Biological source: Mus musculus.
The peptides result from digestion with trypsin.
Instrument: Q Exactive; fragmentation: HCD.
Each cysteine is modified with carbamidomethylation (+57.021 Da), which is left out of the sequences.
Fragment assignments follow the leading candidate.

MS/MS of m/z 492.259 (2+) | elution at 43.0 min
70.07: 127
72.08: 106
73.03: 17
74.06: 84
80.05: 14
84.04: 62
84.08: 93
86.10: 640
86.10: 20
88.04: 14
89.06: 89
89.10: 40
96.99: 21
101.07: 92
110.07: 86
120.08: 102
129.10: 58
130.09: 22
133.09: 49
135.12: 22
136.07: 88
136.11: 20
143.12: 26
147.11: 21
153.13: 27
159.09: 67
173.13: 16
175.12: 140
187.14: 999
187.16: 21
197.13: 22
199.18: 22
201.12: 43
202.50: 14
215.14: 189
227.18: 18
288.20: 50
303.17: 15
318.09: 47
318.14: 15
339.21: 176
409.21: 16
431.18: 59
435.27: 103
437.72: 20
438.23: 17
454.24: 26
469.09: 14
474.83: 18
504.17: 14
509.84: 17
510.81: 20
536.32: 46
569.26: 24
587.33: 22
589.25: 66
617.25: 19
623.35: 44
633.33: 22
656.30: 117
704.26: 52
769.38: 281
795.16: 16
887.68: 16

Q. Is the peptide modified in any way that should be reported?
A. Yes, the peptide has a heavy SILAC label on K8.

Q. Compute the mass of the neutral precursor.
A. 982.503 Da, calculated as (m/z − 1.00728) × 2.

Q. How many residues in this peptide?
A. The peptide has 8 residues.

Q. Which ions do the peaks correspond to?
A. y1 +K(+6) (153.13), y2 +W (339.21), y3 +D (454.24), y4 +D (569.26), y5 +S (656.30), y6 +L (769.38), b2 +TI (215.14), y1-H2O (135.12), y1-NH3 (136.11), b2-H2O (197.13), a1 (74.06), a2 (187.14), int. LS-CO (173.13), int. IL-CO (199.18), int. LS (201.12), int. IL (227.18), int. SDD (318.09), int. LSDD (431.18), int. SDDW (504.17), immonium L/I (86.10), immonium D (88.04), immonium W (159.09)

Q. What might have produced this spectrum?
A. TILSDDWK(+6)
Chance of being right: 99%